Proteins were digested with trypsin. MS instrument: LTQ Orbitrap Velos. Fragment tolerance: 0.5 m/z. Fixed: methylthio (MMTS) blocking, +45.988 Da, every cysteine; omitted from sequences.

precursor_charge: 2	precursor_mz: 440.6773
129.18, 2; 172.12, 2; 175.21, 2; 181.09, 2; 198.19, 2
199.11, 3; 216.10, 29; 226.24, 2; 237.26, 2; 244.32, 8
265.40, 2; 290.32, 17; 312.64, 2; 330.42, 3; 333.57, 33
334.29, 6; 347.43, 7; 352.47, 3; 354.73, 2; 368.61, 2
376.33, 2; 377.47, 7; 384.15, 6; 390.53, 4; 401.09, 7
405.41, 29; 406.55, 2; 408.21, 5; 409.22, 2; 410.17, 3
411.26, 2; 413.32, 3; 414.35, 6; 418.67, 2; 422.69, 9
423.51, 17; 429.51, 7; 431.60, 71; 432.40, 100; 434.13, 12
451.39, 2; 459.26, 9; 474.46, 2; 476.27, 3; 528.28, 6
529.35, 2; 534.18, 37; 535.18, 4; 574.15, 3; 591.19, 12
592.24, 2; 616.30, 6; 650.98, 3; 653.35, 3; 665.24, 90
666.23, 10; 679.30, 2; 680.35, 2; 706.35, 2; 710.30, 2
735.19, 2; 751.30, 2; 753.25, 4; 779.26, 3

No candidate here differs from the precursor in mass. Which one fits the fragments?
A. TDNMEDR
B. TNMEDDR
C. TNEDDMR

Choice B (TNMEDDR).

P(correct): 99%
Annotated peaks:
* 175.21 = y1
* 290.32 = y2
* 534.18 = y4
* 665.24 = y5
* 333.57 = y5^2
* 779.26 = y6
* 216.10 = b2
* 476.27 = b4
* 591.19 = b5
* 199.11 = b2-17
* 459.26 = b4-17
* 574.15 = b5-17
* 431.60 = parent-18^2
* 535.18 = y4 iso1
* 592.24 = b5 iso1
* 666.23 = y5 iso1